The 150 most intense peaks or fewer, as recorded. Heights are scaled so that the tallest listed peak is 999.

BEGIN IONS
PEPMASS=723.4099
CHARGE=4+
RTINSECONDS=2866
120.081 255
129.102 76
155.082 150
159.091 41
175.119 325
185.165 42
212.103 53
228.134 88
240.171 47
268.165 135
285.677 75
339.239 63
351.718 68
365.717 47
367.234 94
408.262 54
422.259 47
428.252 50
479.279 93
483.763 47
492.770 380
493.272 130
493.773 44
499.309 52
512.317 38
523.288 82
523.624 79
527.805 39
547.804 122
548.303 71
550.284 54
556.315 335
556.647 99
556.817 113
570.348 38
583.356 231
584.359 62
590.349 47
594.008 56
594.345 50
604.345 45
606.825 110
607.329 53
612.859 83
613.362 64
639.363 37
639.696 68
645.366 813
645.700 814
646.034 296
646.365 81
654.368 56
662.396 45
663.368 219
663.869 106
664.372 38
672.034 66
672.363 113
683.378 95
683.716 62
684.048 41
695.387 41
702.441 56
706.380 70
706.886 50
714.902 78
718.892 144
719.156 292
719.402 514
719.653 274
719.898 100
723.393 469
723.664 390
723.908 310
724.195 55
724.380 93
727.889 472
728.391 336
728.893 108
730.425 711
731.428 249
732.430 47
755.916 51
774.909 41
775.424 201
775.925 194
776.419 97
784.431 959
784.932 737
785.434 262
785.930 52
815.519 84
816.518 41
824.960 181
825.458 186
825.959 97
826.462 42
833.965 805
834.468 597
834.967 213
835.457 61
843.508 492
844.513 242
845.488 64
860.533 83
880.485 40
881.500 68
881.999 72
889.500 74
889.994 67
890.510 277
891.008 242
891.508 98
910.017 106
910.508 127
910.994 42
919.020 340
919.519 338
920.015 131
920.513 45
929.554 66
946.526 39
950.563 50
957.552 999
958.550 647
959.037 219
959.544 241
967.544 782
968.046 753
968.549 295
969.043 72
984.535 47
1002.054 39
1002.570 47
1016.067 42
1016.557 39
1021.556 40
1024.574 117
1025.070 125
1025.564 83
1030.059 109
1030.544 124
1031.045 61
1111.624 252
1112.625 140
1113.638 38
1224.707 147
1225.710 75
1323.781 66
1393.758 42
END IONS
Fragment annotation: [(175.12, "y1"), (499.31, "y4"), (570.35, "y5"), (285.68, "y5++"), (428.25, "y7++"), (984.54, "y8"), (492.77, "y8++"), (550.28, "y9++"), (606.83, "y10++"), (663.37, "y11++"), (727.89, "y12++"), (784.43, "y13++"), (523.29, "y13+++"), (833.97, "y14++"), (890.51, "y15++"), (594.01, "y15+++"), (919.02, "y16++"), (967.54, "y17++"), (645.37, "y17+++"), (1024.57, "y18++"), (683.38, "y18+++"), (512.32, "b4"), (583.36, "b5"), (730.43, "b6"), (365.72, "b6++"), (843.51, "b7"), (422.26, "b7++"), (957.55, "b8"), (479.28, "b8++"), (527.81, "b9++"), (1111.62, "b10"), (556.32, "b10++"), (1224.71, "b11"), (612.86, "b11++"), (1323.78, "b12"), (662.40, "b12++"), (483.76, "y8-H2O++"), (654.37, "y11-H2O++"), (775.42, "y13-H2O++"), (824.96, "y14-H2O++"), (881.50, "y15-H2O++"), (910.02, "y16-H2O++"), (959.04, "y17-NH3++"), (547.80, "b10-NH3++"), (604.35, "b11-NH3++"), (815.52, "a7"), (929.55, "a8"), (719.16, "precursor-NH3++++"), (155.08, "internal-PG"), (212.10, "internal-NP"), (228.13, "internal-LN"), (268.17, "internal-PGL"), (367.23, "internal-PGLV"), (120.08, "immonium F"), (493.27, "y8++ M+1"), (493.77, "y8++ M+2"), (523.62, "y13+++ M+1"), (548.30, "b10-NH3++ M+1"), (556.82, "b10++ M+1"), (584.36, "b5 M+1"), (594.35, "y15+++ M+1"), (607.33, "y10++ M+1"), (613.36, "b11++ M+1"), (645.70, "y17+++ M+1"), (646.03, "y17+++ M+2"), (646.37, "y17+++ M+3"), (663.87, "y11++ M+1"), (664.37, "y11++ M+2"), (683.72, "y18+++ M+1"), (684.05, "y18+++ M+2"), (719.40, "precursor-NH3++++ M+1"), (719.65, "precursor-NH3++++ M+2"), (719.90, "precursor-NH3++++ M+3"), (728.39, "y12++ M+1"), (728.89, "y12++ M+2"), (731.43, "b6 M+1"), (732.43, "b6 M+2"), (775.93, "y13-H2O++ M+1"), (784.93, "y13++ M+1"), (785.43, "y13++ M+2"), (785.93, "y13++ M+3"), (816.52, "a7 M+1"), (825.46, "y14-H2O++ M+1"), (825.96, "y14-H2O++ M+2"), (826.46, "y14-H2O++ M+3"), (834.47, "y14++ M+1"), (834.97, "y14++ M+2"), (844.51, "b7 M+1"), (882.00, "y15-H2O++ M+1"), (891.01, "y15++ M+1"), (891.51, "y15++ M+2"), (919.52, "y16++ M+1"), (920.02, "y16++ M+2"), (920.51, "y16++ M+3"), (958.55, "b8 M+1"), (959.54, "y17-NH3++ M+1"), (968.05, "y17++ M+1"), (968.55, "y17++ M+2"), (969.04, "y17++ M+3"), (1025.07, "y18++ M+1"), (1025.56, "y18++ M+2"), (1112.63, "b10 M+1"), (1225.71, "b11 M+1")]
Putative peptide: LRELAFLNPGLVIELIDEREAPARR
How sure: very high
Also possible: nothing close
Mods: none
Elemental formula: C129H216N38O37
Monoisotopic mass: 2889.6189 Da
Share of listed intensity explained: 85%
Cleavages seen: 18 of 24
Source protein: DNA gyrase subunit B (gyrB, B2URM5)
Organism: Akkermansia muciniphila
Precursor neutral mass: 2889.610 Da
Residues whose order the peaks leave open: L1-L4, R19-E20, P22-R24

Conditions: Sample organism: Akkermansia muciniphila ATCC BAA-835. Sample details: strain: MucT (ATCC BAA-835); material: cells; medium: basal medium; treatment: vehicle control; time: 21 h. Proteins were cut into peptides with trypsin. Fragmentation: HCD; instrument: Orbitrap Exploris 480.